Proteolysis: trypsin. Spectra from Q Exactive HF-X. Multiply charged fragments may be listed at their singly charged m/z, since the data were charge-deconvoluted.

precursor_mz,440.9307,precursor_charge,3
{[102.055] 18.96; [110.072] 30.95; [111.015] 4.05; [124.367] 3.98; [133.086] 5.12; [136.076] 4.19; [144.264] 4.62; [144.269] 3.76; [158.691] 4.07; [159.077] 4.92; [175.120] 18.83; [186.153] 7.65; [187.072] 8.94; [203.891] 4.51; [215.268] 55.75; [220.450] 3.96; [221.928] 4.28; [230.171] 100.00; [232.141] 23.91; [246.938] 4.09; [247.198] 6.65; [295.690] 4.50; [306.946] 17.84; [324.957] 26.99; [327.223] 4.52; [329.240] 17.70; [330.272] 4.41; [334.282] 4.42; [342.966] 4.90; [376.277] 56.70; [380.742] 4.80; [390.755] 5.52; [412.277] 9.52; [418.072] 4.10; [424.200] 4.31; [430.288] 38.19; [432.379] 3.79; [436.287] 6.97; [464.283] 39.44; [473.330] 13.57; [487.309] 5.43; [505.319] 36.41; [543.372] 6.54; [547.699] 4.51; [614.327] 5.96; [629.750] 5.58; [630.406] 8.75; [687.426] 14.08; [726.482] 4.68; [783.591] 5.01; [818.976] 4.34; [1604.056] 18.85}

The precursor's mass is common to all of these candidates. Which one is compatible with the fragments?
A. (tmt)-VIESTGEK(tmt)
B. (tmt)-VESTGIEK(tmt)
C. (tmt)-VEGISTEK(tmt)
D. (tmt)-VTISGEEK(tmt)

Candidate D: (tmt)-VTISGEEK(tmt). b and y ions matched in the spectrum: 3 for A, 3 for B, 3 for C and 7 for D.

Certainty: 99%
Identified fragments: 376.277 (y1) | 505.319 (y2) | 329.240 (b1) | 430.288 (b2) | 543.372 (b3) | 630.406 (b4) | 687.426 (b5) | 487.309 (y2-H2O) | 412.277 (b2-H2O) | 102.055 (Imm-E) | 230.171 (whole tag)